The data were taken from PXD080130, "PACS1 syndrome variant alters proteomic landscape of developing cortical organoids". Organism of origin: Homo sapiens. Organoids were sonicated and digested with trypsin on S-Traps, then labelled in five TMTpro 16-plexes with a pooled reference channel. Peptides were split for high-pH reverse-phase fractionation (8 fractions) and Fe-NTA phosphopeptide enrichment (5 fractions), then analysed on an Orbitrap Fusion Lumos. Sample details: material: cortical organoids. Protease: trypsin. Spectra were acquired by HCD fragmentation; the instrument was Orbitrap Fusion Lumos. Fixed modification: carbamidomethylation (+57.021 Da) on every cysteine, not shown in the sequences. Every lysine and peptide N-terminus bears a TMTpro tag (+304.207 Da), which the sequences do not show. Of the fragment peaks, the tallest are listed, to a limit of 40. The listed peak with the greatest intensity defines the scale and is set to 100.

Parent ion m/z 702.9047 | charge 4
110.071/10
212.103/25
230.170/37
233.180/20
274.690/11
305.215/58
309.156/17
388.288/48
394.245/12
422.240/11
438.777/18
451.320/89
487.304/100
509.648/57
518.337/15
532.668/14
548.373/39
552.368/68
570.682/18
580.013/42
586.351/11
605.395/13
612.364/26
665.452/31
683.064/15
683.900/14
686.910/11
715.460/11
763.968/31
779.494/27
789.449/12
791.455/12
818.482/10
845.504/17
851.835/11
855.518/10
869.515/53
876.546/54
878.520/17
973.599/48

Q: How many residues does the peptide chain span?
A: Its length is 17 residues.

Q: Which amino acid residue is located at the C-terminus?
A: That is lysine (K).

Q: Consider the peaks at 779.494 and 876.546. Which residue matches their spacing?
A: Peak-to-peak difference 97.052; matches proline (P), residue mass 97.053.

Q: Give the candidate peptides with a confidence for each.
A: GRPPAEKLS[+79.9663]PNPPNLTK (confidence 0.99)

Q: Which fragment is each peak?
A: internal PN = 212.103 | whole tag = 305.215 | internal PNP = 309.156 | internal PPNL = 422.240 | y_5^2 = 438.777 | y_1 = 451.320 | y_6^2 = 487.304 | b_2 = 518.337 | y_2 = 552.368 | y_3 = 665.452 | y_10-H3PO4^2 = 683.900 | b_9-H3PO4^2 = 763.968 | y_4 = 779.494 | b_11-H3PO4^2 = 869.515 | y_5 = 876.546 | y_6 = 973.599